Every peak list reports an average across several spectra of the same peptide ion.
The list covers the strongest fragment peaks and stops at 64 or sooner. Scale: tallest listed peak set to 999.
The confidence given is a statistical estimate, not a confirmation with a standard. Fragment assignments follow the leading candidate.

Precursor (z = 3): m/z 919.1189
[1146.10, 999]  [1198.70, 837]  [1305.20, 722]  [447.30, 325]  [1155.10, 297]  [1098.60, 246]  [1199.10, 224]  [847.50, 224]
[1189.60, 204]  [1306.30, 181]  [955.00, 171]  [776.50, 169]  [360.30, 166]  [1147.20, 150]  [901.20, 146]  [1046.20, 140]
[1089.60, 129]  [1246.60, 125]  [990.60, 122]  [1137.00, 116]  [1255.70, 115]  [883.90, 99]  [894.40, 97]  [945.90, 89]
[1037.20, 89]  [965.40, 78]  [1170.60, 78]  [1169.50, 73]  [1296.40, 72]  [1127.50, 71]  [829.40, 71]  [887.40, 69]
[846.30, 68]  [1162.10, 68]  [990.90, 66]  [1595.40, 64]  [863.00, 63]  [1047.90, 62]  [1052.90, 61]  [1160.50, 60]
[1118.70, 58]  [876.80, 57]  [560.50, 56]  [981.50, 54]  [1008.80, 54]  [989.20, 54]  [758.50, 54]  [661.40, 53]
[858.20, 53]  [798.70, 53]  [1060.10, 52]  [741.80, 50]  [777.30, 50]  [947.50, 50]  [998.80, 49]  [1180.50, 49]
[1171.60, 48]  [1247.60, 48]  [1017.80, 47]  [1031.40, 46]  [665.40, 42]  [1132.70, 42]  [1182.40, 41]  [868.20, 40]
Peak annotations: y3 360.30; y4 447.30; y5 560.50; y6 661.40; b6 665.40; b15 2+ 741.80; y7-H2O 758.50; y7 776.50; y8-H2O 829.40; y8 847.50; b17 2+ 863.00; b9 894.40; b19-H2O 2+ 945.90; b10-H2O 947.50; b19 2+ 955.00; b10 965.40; b20-H2O 2+ 981.50; y19 2+ 989.20; b20 2+ 990.60; y20 2+ 1017.80; y21-H2O 2+ 1037.20; y21 2+ 1046.20; b22-H2O 2+ 1089.60; b22 2+ 1098.60; y22-H2O 2+ 1118.70; y22 2+ 1127.50; b23-H2O 2+ 1146.10; b23 2+ 1155.10; y23-H2O 2+ 1162.10; b12 1169.50; b24-H2O 2+ 1189.60; b24 2+ 1198.70; b25-H2O 2+ 1246.60; b25 2+ or y12-H2O 1255.70; b26 2+ 1305.20
Assignment: TVDVSYGGDAGFNQAIELAADTLSNVK (prob. 99%)
Modifications: none
Elemental formula: C119H187N31O44
Bonds covered: 16 of 26

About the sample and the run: The sample derives from Schizosaccharomyces pombe. Fragmentation | CID. Fragments were measured at unit resolution, so match them within 0.5 m/z.